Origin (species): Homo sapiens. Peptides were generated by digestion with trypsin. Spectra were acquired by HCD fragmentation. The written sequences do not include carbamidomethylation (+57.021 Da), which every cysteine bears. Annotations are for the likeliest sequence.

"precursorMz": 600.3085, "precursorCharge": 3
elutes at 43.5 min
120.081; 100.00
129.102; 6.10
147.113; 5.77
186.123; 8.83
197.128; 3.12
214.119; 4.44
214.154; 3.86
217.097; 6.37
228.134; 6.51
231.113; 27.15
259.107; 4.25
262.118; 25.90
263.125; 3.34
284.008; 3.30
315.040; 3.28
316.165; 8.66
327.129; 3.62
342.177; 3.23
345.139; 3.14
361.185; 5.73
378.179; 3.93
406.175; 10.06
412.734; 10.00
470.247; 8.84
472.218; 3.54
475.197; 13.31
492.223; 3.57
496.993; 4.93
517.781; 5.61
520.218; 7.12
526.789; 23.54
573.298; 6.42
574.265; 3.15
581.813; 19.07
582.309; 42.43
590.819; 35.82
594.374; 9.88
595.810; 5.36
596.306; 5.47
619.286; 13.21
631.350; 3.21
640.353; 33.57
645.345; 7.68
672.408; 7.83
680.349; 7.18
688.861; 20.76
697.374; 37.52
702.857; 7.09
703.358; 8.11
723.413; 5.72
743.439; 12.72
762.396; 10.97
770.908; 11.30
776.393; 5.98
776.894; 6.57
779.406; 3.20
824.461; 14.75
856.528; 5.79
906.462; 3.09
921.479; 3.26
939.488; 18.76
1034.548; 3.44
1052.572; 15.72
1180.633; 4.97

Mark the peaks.
120.081 -> imm. F, 129.102 -> y(1)-H2O, 147.113 -> y(1), 186.123 -> int NV-CO, 214.119 -> int NV, 228.134 -> int VQ, 231.113 -> a(2), 259.107 -> b(2), 262.118 -> int FN, 342.177 -> int NVQ, 361.185 -> int FNV, 378.179 -> a(3), 406.175 -> b(3), 412.734 -> y(6)^2, 470.247 -> y(7)^2, 492.223 -> a(4), 517.781 -> y(8)-H2O^2, 520.218 -> b(4), 526.789 -> y(8)^2, 581.813 -> y(9)-H2O^2, 582.309 -> y(9)-NH3^2, 590.819 -> y(9)^2, 594.374 -> y(4), 619.286 -> b(5), 631.350 -> y(10)-H2O^2, 640.353 -> y(10)^2, 688.861 -> y(11)-NH3^2, 697.374 -> y(11)^2, 723.413 -> y(5), 762.396 -> y(12)-NH3^2, 770.908 -> y(12)^2, 824.461 -> y(6), 921.479 -> y(7)-H2O, 939.488 -> y(7), 1052.572 -> y(8), 1180.633 -> y(9)

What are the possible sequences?
[-17.0265]-QFFNVQLDTEYRKK
P(correct): 99%
Other contenders: none close